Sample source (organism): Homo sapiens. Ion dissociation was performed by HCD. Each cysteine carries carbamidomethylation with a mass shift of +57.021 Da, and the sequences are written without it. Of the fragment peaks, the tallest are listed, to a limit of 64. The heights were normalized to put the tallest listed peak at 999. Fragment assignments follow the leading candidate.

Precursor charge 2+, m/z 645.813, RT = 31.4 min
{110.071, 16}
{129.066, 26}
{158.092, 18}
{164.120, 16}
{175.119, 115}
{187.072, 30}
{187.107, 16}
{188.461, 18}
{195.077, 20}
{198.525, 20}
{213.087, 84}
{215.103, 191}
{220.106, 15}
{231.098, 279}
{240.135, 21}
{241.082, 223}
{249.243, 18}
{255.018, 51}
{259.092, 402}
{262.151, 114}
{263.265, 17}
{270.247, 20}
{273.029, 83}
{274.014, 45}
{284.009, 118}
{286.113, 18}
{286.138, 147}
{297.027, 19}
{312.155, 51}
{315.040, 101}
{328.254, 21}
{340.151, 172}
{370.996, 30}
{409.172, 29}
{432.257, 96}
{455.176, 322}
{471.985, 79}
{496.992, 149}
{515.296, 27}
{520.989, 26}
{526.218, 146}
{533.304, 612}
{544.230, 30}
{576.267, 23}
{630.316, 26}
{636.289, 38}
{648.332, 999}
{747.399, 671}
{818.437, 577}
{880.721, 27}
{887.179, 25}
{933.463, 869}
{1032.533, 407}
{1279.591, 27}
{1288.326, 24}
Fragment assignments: y1 +R at 175.119; y2 +S at 262.151; y4 +GI at 432.257; y5 +T at 533.304; y6 +D at 648.332; y7 +V at 747.399; y8 +A at 818.437; y9 +D at 933.463; y10 +V at 1032.533; b2 +EE at 259.092; b5 +VDA at 544.230; y1-NH3 at 158.092; y5-H2O at 515.296; y6-H2O at 630.316; b2-H2O at 241.082; b3-H2O at 340.151; b4-H2O at 455.176; b5-H2O at 526.218; a2 at 231.098; int. DA at 187.072; int. VD-CO at 187.107; int. VD at 215.103; int. VDA at 286.138
Leading candidate: EEVDAVDTGISR - near certain, 99%
Matched intensity: 84%
Protein: DNA fragmentation factor subunit alpha (DFFA, O00273)
Residues: 218-229
Protein's organism: Homo sapiens